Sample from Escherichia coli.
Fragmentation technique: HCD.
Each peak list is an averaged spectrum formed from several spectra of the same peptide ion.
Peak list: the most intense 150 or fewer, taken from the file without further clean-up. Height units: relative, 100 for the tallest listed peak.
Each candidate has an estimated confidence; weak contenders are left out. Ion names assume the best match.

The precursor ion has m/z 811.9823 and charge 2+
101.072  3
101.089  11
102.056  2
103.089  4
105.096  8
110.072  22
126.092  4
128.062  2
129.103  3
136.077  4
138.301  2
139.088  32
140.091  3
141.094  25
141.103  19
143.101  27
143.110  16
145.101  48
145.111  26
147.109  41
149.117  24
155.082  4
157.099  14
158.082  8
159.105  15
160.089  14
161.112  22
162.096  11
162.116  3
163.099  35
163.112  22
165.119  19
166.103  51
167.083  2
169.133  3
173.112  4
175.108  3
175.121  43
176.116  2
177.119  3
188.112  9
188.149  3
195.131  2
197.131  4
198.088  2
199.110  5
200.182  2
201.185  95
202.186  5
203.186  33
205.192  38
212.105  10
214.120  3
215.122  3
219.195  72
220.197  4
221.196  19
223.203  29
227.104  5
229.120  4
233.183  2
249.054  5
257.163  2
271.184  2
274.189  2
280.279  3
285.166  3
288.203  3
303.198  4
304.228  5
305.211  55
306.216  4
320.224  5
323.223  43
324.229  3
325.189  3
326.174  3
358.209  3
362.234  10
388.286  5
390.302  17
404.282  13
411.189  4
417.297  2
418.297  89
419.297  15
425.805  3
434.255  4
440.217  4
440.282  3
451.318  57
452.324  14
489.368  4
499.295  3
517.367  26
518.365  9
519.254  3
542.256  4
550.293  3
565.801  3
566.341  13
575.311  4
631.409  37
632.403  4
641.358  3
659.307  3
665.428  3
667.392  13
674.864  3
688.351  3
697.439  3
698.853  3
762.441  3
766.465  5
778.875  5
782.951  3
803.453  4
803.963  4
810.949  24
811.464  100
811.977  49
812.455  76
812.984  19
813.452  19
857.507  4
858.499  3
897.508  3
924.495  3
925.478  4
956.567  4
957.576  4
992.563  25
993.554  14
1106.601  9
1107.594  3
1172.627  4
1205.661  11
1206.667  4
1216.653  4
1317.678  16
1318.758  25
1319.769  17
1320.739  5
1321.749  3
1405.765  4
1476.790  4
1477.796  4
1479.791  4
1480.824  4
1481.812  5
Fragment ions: 451.318 [y1 +K(itraq8)] | 566.341 [y2 +D] | 667.392 [y3 +T] | 766.465 [y4 +V] | 992.563 [y6 +PE] | 1106.601 [y7 +N] | 1205.661 [y8 +V] | 418.297 [b1 +(itraq8)-I] | 517.367 [b2 +V] | 631.409 [b3 +N] | 857.507 [b5 +PE] | 956.567 [b6 +V] | 1172.627 [b8 +TD] | 390.302 [a1] | 489.368 [a2] | 803.453 [prec-17^2] | 811.977 [prec^2] | 326.174 [int. PEV] | 440.217 [int. VNPE] | 102.056 [immonium E] | 305.211 [intact tag] | 306.216 [intact tag iso1] | 419.297 [b1 iso1] | 452.324 [y1 iso1] | 518.365 [b2 iso1] | 632.403 [b3 iso1] | 803.963 [prec-17^2 iso1] | 858.499 [b5 iso1] | 957.576 [b6 iso1] | 993.554 [y6 iso1] | 1107.594 [y7 iso1] | 1206.667 [y8 iso1]
Best hit: (itraq8)-IVNPEVTDK(itraq8)
Confidence in the match: 0.99
Not ruled out: none
Mods: an iTRAQ 8-plex tag on the N-terminus and an iTRAQ 8-plex tag on K9 | Elemental formula: C58[13C]14H123N17[15N]2O22 | Cleavages seen: 7 of 8 | Protein: Bifunctional NAD(P)H-hydrate repair enzyme Nnr (nnr, P31806) | Protein positions: 497-505 | Species: Escherichia coli